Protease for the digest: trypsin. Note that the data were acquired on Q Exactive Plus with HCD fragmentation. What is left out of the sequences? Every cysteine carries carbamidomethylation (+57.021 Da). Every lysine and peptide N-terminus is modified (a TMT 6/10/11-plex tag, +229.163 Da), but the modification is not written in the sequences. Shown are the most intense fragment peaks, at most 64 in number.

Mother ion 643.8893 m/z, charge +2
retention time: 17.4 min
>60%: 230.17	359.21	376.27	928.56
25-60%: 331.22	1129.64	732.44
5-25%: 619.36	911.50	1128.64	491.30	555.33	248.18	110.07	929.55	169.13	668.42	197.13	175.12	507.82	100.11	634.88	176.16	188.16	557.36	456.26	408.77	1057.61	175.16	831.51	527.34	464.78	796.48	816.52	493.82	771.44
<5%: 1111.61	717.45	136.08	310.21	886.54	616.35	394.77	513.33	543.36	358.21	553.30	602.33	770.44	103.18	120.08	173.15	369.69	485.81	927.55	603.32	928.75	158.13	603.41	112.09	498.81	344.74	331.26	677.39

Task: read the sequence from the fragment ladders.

For the precursor at m/z 643.8893 in charge state 2+, the neutral mass is 1285.764 Da.

Start at 19.018 (water plus a proton) and follow the y series from the C-terminus:
y1 376.27: +357.25 = K(+229.16)
y2 491.30: +115.03 = D
y3 619.36: +128.06 = Q
y4 732.44: +113.08 = L/I
y5 831.51: +99.07 = V
y6 928.56: +97.05 = P
Intact peptide (MH+) less the final y ion: 358.21 = E with the terminal +229.16

The b-ion series, read from the N-terminus, with a start of 1.007 (one proton):
b1 359.21: +358.20 = E with the terminal +229.16
b2 456.26: +97.05 = P
b3 555.33: +99.07 = V
b4 668.42: +113.09 = L/I
b5 796.48: +128.06 = Q
b6 911.50: +115.02 = D
The whole peptide (MH+ - H2O) lies 357.26 above the last b ion, matching K(+229.16)

Answer: the peptide is EPVLQDK, with calculated mass 1285.765 Da. Note that the steps do not separate L from I.

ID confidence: confident
Peak annotations:
169.13  int PV-CO
197.13  int PV
230.17  cleaved tag
310.21  int PVL
331.22  a1
358.21  y4-NH3++
359.21  b1
376.27  y1
456.26  b2
464.78  y6++
491.30  y2
527.34  a3
553.30  int PVLQD
555.33  b3
602.33  y3-NH3
619.36  y3
634.88  parent-H2O++
668.42  b4
732.44  y4
796.48  b5
831.51  y5
911.50  b6
928.56  y6